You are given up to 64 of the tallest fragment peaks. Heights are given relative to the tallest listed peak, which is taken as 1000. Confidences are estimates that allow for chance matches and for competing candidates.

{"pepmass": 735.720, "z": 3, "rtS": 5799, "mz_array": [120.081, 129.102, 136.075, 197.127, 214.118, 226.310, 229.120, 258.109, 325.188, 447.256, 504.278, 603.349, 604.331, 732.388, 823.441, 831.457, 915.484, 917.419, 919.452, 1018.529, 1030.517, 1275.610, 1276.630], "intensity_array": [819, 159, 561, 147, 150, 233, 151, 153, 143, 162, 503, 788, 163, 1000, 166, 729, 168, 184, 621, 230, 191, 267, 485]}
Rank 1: FPFIPTTDVAGEVVEVGSNVK - 90%
Mods: none | Elemental formula: C101H157N23O32 | Explained intensity: 70% | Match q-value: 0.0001 | Protein: Fructose-bisphosphate aldolase (FBA4, A0A3Q7I3U9) | Residues: 65-85 | Taxon: Solanum lycopersicum | Measured neutral mass: 2204.138 Da | Order not fixed by the main ion series: F1-D8, A10-E12, S18-K21
Interpreted peaks:
m/z 120.08: immonium F
m/z 129.10: y1-H2O
m/z 214.12: int NV
m/z 229.12: int EV
m/z 258.11: int AGE
m/z 447.26: y4
m/z 504.28: y5
m/z 603.35: y6
m/z 732.39: y7
m/z 831.46: y8
m/z 919.45: b8
m/z 1018.53: b9
m/z 1275.61: b12

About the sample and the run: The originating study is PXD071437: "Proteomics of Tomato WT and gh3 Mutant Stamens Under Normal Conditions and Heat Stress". Sampled organism(s): Solanum lycopersicum. The sample: strain: Micro-Tom; material: stamens from 10 mm floral buds. Digestion: trypsin. MS/MS acquired on Q Exactive.